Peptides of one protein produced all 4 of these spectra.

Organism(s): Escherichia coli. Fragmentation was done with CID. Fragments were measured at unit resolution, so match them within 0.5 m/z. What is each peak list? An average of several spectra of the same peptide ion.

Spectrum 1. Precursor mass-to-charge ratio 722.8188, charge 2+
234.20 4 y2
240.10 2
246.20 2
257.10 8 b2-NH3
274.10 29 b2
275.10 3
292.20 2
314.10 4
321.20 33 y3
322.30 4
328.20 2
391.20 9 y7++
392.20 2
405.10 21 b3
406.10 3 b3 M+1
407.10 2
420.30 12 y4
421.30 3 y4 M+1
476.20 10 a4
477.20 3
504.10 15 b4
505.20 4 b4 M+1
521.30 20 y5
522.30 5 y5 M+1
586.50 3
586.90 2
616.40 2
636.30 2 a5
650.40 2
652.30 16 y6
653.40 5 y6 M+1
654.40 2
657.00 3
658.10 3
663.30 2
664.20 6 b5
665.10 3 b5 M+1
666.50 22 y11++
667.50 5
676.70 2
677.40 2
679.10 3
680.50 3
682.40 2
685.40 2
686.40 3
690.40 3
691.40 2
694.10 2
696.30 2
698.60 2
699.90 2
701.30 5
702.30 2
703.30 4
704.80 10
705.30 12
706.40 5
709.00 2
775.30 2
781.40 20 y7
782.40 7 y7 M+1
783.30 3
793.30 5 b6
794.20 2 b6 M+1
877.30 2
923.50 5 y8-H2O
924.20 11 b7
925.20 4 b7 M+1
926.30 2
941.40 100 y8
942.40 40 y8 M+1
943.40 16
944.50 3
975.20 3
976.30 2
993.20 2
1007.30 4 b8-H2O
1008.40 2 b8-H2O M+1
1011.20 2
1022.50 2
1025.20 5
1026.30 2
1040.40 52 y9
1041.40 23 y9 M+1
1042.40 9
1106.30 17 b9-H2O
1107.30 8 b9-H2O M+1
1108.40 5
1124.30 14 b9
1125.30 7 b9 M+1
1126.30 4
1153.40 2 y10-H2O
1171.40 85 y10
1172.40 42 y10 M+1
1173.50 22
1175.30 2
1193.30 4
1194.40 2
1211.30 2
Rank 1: LC[Carbamidomethyl]MVC[Carbamidomethyl]EMTVSSK (confident, 99%)

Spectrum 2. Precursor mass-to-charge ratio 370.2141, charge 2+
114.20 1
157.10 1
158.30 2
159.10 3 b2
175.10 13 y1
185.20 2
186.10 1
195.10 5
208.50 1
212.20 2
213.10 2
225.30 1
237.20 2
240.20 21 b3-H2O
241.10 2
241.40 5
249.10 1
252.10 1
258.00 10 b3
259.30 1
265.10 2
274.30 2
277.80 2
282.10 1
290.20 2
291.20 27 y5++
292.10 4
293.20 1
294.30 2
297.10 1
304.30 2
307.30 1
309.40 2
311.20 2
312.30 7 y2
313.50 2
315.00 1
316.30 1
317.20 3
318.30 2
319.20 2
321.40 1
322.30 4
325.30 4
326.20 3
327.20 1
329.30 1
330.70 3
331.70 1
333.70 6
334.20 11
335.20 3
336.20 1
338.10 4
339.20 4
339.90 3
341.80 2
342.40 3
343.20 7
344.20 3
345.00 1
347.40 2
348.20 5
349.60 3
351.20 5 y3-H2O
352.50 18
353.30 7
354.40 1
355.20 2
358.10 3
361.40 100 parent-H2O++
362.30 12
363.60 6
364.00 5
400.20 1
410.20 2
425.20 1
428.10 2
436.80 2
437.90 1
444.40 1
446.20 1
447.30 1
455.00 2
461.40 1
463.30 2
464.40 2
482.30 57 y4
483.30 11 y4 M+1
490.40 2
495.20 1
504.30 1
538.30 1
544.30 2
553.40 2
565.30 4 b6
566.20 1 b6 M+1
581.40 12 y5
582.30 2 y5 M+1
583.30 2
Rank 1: GTVIGHR (fairly confident, 90%)

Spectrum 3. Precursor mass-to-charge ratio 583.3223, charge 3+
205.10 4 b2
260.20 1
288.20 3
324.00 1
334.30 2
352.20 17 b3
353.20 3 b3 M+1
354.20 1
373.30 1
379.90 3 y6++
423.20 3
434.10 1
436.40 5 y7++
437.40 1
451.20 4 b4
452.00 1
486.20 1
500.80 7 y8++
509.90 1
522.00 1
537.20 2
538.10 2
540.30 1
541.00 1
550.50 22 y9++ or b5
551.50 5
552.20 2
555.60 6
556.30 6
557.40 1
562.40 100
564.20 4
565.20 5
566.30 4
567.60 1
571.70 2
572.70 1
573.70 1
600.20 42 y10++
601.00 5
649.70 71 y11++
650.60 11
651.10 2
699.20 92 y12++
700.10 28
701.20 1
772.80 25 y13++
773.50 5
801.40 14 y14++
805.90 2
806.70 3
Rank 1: M[Oxidation]GFVVVVELTQRPTR (confident, 99%)

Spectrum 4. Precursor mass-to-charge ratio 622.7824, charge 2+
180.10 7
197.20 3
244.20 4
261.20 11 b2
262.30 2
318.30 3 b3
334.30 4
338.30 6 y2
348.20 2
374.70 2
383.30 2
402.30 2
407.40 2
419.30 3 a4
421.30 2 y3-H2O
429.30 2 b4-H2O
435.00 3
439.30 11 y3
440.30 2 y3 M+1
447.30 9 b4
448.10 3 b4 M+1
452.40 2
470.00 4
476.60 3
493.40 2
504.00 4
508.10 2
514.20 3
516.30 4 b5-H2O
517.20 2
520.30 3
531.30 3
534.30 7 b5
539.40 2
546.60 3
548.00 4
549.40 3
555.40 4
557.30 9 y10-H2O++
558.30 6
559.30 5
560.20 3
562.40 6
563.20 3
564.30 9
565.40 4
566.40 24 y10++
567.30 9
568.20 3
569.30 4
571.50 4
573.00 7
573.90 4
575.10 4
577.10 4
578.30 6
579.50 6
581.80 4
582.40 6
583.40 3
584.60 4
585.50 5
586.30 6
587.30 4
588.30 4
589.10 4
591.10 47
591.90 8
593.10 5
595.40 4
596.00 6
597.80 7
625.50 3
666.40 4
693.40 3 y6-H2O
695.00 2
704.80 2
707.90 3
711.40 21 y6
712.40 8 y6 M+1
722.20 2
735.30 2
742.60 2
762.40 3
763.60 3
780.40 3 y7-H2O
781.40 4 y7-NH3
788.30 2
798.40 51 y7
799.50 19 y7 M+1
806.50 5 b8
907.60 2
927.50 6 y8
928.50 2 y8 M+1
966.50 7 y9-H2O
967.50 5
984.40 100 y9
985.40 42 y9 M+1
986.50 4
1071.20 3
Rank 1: LM[Oxidation]GESSGQTYR (confident, 99%)

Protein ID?
Ribonuclease R (rnr, P21499).

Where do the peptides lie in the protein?
GTVIGHR (87-93), MGFVVVVELTQRPTR (188-202), LCMVCEMTVSSK (351-362), LMGESSGQTYR (691-701).

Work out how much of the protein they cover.
The coverage comes to 45 of 813 residues, or 6%.